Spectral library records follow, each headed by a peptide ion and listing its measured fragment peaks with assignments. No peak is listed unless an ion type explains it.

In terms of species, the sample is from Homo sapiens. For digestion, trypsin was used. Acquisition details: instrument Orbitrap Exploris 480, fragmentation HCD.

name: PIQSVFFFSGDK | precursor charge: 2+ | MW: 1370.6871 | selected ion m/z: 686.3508
• [120.0807]=100 "imm(F)"
• [129.1023]=18 "y1-H2O"
• [130.0863]=17 "y1-NH3"
• [147.1128]=22 "y1"
• [183.1492]=80 "a2"
• [211.1439]=41 "b2"
• [319.1607]=7 "y3"
• [339.2026]=25 "b3"
• [406.1939]=8 "y4"
• [553.2618]=12 "y5"
• [572.2759]=9 "y10-H2O^2+"
• [700.3285]=8 "y6"
• [847.3970]=24 "y7"
• [946.4683]=14 "y8"
• [1033.4995]=34 "y9"
• [1144.5300]=21 "y10-NH3"
• [1161.5598]=40 "y10"
END
Confidence in the match: firm, 99%

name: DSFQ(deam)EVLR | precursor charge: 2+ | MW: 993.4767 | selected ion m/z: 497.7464
• [120.0807]=100 "imm(F)"
• [158.0925]=4 "y1-NH3"
• [175.0713]=32 "a2"
• [175.1189]=18 "y1"
• [185.0558]=4 "b2-H2O"
• [201.1234]=6 "int EV-CO"
• [203.0663]=15 "b2"
• [207.1128]=16 "int SF-CO"
• [229.1181]=3 "int EV"
• [235.1076]=7 "int SF"
• [249.1234]=12 "int FQ(deam)-CO"
• [271.1764]=3 "y2-NH3"
• [277.1183]=15 "int FQ(deam)"
• [288.2029]=14 "y2"
• [332.1241]=16 "b3-H2O"
• [350.1344]=2 "b3"
• [387.2714]=17 "y3"
• [387.7107]=5 "y6-H2O^2+"
• [396.7159]=11 "y6^2+"
• [406.1610]=2 "int FQ(deam)E"
• [516.3140]=57 "y4"
• [627.3459]=12 "y5-H2O"
• [645.3564]=77 "y5"
• [792.4245]=44 "y6"
END
Confidence in the match: firm, 99%